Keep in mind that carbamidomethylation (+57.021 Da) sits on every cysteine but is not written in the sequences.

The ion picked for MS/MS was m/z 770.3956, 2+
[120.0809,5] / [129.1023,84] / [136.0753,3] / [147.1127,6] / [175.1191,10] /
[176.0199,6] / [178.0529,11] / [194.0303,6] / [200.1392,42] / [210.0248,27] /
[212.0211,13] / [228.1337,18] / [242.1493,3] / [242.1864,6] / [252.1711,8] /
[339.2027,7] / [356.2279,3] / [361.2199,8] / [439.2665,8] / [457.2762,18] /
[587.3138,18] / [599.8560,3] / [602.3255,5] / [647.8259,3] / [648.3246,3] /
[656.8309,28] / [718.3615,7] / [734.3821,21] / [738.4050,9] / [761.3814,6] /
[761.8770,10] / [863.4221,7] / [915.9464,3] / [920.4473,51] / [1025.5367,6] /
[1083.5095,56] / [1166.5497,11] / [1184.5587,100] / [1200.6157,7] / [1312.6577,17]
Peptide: NLKTYGEFPESVR (prob. 0.99)
Mass error: +2.4 ppm
Intensity explained: 70%
Backbone bonds with an ion: 9 of 12
Species: Drosophila melanogaster
Neutral mass: 1538.777 Da
Stretches of unproven order: N1-L2, P9-E10, S11-V12
Ions assigned:
  120.0809 imm(F)
  136.0753 imm(Y)
  175.1191 y1
  200.1392 a2
  228.1337 b2
  242.1864 internal LK
  339.2027 b3-NH3
  356.2279 b3
  361.2199 y3
  439.2665 b4-H2O
  457.2762 b4
  587.3138 y5
  602.3255 b5-H2O
  647.8259 y11-H2O²⁺
  648.3246 y11-H2O²⁺ 13C
  656.8309 y11²⁺
  734.3821 y6
  761.3814 p-H2O²⁺
  761.8770 p-NH3²⁺
  863.4221 y7
  920.4473 y8
  1083.5095 y9
  1166.5497 y10-H2O
  1184.5587 y10
  1312.6577 y11

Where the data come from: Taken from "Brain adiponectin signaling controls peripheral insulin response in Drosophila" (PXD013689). Source organism: Drosophila melanogaster. Conditions of this sample: material: whole larvae lysate; extract: anti-Myc immunoprecipitation. Proteolytic enzyme: trypsin. Instrument | Q Exactive.